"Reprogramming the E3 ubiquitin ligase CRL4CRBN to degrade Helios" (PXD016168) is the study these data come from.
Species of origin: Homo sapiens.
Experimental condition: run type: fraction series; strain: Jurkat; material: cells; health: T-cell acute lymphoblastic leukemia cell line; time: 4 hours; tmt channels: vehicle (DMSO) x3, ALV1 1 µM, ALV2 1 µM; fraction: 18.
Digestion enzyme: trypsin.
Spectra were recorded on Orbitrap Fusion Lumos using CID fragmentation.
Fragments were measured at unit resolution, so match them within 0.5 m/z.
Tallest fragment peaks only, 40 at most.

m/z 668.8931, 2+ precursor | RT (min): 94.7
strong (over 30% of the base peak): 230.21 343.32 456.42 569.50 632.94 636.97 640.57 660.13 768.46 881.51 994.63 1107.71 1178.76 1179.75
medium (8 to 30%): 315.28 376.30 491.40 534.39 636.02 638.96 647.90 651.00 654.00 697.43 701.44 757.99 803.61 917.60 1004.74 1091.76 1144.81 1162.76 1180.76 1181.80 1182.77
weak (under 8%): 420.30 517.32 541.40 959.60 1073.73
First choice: [+229.1629]-LLLAYNSSAR
P(correct): 0.99
Mass error: +0.2 ppm; Explained intensity: 63%; Bond coverage: 9 of 9; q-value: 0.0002; Taxon: Homo sapiens; Observed mass: 1335.772 Da
Identified fragments:
a1 or y3-H2O: 315.28
b1: 343.32
y4: 420.30
b2: 456.42
y5-NH3: 517.32
y5: 534.39
a3: 541.40
b3: 569.50
b4: 640.57
p-H2O²⁺: 660.13
y6: 697.43
y7: 768.46
b5: 803.61
y8: 881.51
b6: 917.60
y9: 994.63
b7: 1004.74
b8-H2O: 1073.73
b8: 1091.76
b9-H2O: 1144.81
b9: 1162.76